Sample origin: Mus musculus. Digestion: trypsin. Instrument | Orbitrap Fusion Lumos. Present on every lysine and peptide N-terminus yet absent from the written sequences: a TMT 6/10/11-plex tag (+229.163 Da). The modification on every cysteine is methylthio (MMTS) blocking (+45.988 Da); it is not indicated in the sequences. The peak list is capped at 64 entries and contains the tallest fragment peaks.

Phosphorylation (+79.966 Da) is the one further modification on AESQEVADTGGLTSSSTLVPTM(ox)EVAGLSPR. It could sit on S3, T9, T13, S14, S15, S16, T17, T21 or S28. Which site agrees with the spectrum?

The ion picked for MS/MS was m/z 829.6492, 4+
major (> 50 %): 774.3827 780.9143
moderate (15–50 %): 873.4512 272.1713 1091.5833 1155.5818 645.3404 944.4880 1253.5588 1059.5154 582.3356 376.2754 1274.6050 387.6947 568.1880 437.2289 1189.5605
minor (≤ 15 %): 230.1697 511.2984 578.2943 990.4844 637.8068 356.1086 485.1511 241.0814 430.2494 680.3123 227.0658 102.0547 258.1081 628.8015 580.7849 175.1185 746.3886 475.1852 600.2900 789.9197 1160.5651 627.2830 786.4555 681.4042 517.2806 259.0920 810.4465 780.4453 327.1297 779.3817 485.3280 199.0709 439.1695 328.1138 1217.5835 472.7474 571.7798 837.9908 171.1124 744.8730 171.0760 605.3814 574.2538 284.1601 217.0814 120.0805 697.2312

The modification must be on S28, not on T21, to fit y(3) at 439.1695, y(6) at 680.3123 and y(7) at 779.3817. The fragment evidence, y(11)++ at 627.2830, y(6) at 680.3123 and y(11) at 1253.5588, agrees with S28 but not with T17. y(11)++ at 627.2830, y(6) at 680.3123 and y(11) at 1253.5588 can be explained by S28 but not by S16. The modification sits at S28, so the peptide is AESQEVADTGGLTSSSTLVPTM(ox)EVAGLS(ph)PR.

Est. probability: 0.99
Explained peaks: 175.1185 [y(1)] | 272.1713 [y(2)] | 439.1695 [y(3)] | 680.3123 [y(6)] | 779.3817 [y(7)] | 1253.5588 [y(11)] | 627.2830 [y(11)++] | 430.2494 [b(2)] | 517.2806 [b(3)] | 645.3404 [b(4)] | 774.3827 [b(5)] | 873.4512 [b(6)] | 944.4880 [b(7)] | 1059.5154 [b(8)] | 1160.5651 [b(9)] | 1217.5835 [b(10)] | 1274.6050 [b(11)] | 511.2984 [y(5)-H3PO4] | 582.3356 [y(6)-H3PO4] | 681.4042 [y(7)-H3PO4] | 810.4465 [y(8)-H3PO4] | 1155.5818 [y(11)-H3PO4] | 1189.5605 [y(11)-CH4SO] | 578.2943 [y(11)-H3PO4++] | 746.3886 [a(5)] | 171.1124 [int VA] | 199.0709 [int ES-H2O] | 217.0814 [int ES] | 258.1081 [int QE] | 475.1852 [int PTM(ox)E] | 574.2538 [int PTM(ox)EV] | 102.0547 [E immonium] | 230.1697 [tag ion]